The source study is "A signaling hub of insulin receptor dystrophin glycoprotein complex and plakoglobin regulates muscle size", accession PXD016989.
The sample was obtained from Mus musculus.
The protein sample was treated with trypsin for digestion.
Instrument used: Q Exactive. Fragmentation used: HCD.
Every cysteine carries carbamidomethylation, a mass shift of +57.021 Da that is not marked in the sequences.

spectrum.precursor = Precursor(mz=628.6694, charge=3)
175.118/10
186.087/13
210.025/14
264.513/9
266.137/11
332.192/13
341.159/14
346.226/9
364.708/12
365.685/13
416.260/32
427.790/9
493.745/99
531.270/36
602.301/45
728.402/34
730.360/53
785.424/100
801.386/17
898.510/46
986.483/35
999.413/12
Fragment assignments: internal-AN at 186.09; b(4)^2 at 266.14; y(3) at 332.19; internal-GPW at 341.16; y(6)^2 at 364.71; b(6)^2 at 365.69; b(9)^2 at 493.75; b(4) at 531.27; b(5) at 602.30; y(6) at 728.40; b(6) at 730.36; y(7) at 785.42; b(7) at 801.39; y(8) at 898.51; b(9) at 986.48
Candidate peptides:
1. (+27.99)-RQFAAQANAIGPWIQGK, fairly confident, 85%
2. another sequence or form, doubtful, 15%
Mods: formylation on the N-terminus
Theoretical neutral mass: 1882.9802 Da
Precursor mass error: +3.3 ppm
Share of listed intensity explained: 85%
Bond coverage: 8 of 16
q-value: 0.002
Organism: Mus musculus
Neutral mass: 1882.986 Da